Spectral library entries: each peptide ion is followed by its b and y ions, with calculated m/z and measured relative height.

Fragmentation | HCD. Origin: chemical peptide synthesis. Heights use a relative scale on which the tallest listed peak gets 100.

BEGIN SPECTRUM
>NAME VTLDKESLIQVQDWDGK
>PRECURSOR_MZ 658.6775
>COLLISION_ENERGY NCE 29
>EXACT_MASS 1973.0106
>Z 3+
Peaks
• 147.113 → 50 <y1>,
• 201.123 → 64 <b2>,
• 204.134 → 39 <y2>,
• 319.161 → 45 <y3>,
• 424.201 → 11 <y7++>,
• 443.748 → 10 <b8++>,
• 488.230 → 15 <y8++>,
• 505.241 → 41 <y4>,
• 564.319 → 12 <b10++>,
• 620.267 → 47 <y5>,
• 686.372 → 31 <b6>,
• 748.326 → 59 <y6>,
• 773.399 → 38 <y13++>,
• 773.404 → 38 <b7>,
• 830.912 → 14 <y14++>,
• 847.394 → 100 <y7>,
• 886.488 → 92 <b8>,
• 887.455 → 54 <y15++>,
• 937.978 → 25 <y16++>,
• 975.453 → 59 <y8>,
• 999.572 → 43 <b9>,
• 1088.537 → 10 <y9>,
• 1127.631 → 15 <b10>
END SPECTRUM

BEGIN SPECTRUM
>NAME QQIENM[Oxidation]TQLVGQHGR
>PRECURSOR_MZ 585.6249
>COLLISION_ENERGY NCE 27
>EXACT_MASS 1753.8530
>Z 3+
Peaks
• 175.119 → 6 <y1>,
• 232.140 → 11 <y2>,
• 257.124 → 13 <b2>,
• 277.643 → 18 <y5++>,
• 327.178 → 22 <y6++>,
• 369.199 → 11 <y3>,
• 370.208 → 3 <b3>,
• 383.720 → 10 <y7++>,
• 447.749 → 2 <y8++>,
• 497.258 → 7 <y4>,
• 498.273 → 18 <y9++>,
• 499.251 → 2 <b4>,
• 554.279 → 92 <y5>,
• 571.790 → 16 <y10++>,
• 628.812 → 71 <y11++>,
• 653.348 → 67 <y6>,
• 693.333 → 100 <y12++>,
• 749.875 → 64 <y13++>,
• 766.432 → 44 <y7>,
• 894.490 → 9 <y8>,
• 989.436 → 7 <b8>,
• 995.538 → 10 <y9>
END SPECTRUM

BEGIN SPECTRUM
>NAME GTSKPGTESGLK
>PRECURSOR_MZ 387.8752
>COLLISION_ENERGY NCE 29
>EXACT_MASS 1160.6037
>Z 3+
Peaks
• 147.113 → 38 <y1>,
• 159.076 → 20 <b2>,
• 159.113 → 14 <y3++>,
• 260.197 → 2 <y2>,
• 317.218 → 7 <y3>,
• 394.711 → 34 <y8++>,
• 404.250 → 25 <y4>,
• 458.759 → 10 <y9++>,
• 502.275 → 15 <y10++>,
• 533.293 → 10 <y5>,
• 629.325 → 2 <b7>,
• 691.362 → 13 <y7>,
• 788.415 → 100 <y8>
END SPECTRUM

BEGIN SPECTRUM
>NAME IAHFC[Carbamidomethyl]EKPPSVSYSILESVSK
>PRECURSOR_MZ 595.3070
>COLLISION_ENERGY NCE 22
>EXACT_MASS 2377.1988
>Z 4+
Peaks
• 147.113 → 4 <y1>,
• 185.128 → 3 <b2>,
• 234.145 → 7 <y2>,
• 275.148 → 2 <y5++>,
• 322.187 → 2 <b3>,
• 331.690 → 23 <y6++>,
• 333.213 → 4 <y3>,
• 388.232 → 10 <y7++>,
• 420.245 → 20 <y4>,
• 431.748 → 7 <y8++>,
• 451.892 → 7 <b12+++>,
• 506.247 → 1 <b13+++>,
• 513.279 → 52 <y9++>,
• 535.257 → 19 <b14+++>,
• 549.288 → 63 <y5>,
• 556.795 → 2 <y10++>,
• 572.952 → 2 <b15+++>,
• 584.284 → 6 <b10++>,
• 610.647 → 6 <b16+++>,
• 633.819 → 15 <b11++>,
• 653.661 → 2 <b17+++>,
• 662.372 → 100 <y6>,
• 677.335 → 35 <b12++>,
• 732.033 → 2 <y19+++>,
• 758.866 → 27 <b13++>,
• 775.456 → 22 <y7>,
• 802.382 → 60 <b14++>,
• 858.924 → 32 <b15++>,
• 862.488 → 21 <y8>,
• 915.466 → 5 <b16++>,
• 1025.551 → 3 <y9>
END SPECTRUM

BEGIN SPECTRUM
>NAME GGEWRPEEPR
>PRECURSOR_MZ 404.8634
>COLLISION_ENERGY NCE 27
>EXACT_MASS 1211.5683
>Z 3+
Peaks
• 115.050 → 13 <b2>,
• 136.589 → 1 <y2++>,
• 175.119 → 3 <y1>,
• 244.093 → 3 <b3>,
• 265.632 → 1 <y4++>,
• 272.172 → 44 <y2>,
• 293.640 → 1 <b5++>,
• 314.158 → 5 <y5++>,
• 392.209 → 15 <y6++>,
• 401.214 → 4 <y3>,
• 406.688 → 1 <b7++>,
• 430.172 → 1 <b4>,
• 471.209 → 1 <b8++>,
• 485.249 → 100 <y7++>,
• 530.257 → 3 <y4>,
• 549.770 → 32 <y8++>,
• 578.281 → 5 <y9++>,
• 586.273 → 1 <b5>,
• 627.310 → 13 <y5>,
• 812.369 → 1 <b7>
END SPECTRUM